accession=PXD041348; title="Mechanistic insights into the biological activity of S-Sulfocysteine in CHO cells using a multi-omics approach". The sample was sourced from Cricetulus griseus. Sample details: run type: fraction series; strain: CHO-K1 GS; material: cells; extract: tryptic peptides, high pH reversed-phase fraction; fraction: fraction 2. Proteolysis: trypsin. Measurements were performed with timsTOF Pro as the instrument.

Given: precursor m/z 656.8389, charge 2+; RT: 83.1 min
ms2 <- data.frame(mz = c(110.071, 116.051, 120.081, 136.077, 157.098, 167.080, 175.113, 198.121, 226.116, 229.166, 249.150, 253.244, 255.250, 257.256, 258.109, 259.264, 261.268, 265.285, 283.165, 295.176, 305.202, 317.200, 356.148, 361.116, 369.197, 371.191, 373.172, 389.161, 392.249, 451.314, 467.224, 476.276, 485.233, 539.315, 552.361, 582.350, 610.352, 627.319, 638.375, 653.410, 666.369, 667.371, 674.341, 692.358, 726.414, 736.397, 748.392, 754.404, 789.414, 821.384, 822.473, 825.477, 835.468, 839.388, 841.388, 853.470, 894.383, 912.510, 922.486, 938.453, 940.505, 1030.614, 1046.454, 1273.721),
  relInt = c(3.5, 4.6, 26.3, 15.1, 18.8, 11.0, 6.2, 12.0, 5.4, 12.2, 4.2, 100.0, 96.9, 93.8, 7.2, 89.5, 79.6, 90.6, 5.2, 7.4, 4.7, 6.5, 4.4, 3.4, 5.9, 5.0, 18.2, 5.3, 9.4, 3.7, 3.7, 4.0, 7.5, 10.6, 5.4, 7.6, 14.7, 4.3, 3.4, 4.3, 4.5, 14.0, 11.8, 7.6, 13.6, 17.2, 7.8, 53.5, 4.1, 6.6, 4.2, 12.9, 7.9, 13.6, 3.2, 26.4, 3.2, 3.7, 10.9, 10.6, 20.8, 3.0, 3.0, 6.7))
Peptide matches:
1. (tmtpro)-SFAGSVSPQE, 0.99
Formula: C51[13C]7H90N12[15N]2O20 | Monoisotopic mass: 1311.6631 Da | Precursor mass error: +0.1 ppm | Share of listed intensity explained: 24% | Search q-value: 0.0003 | Precursor neutral mass: 1311.663 Da | Termini: one end was not made by the enzyme | Residues whose order the peaks leave open: P8-E10
Peak annotations: [(373.17, "y3"), (392.25, "b1"), (539.32, "b2"), (610.35, "b3"), (667.37, "b4"), (754.40, "b5"), (853.47, "b6"), (940.51, "b7"), (258.11, "y2-H2O"), (356.15, "y3-NH3"), (736.40, "b5-H2O"), (835.47, "b6-H2O"), (726.41, "a5"), (825.48, "a6"), (912.51, "a7"), (371.19, "int(SVSP)"), (120.08, "Imm-F")]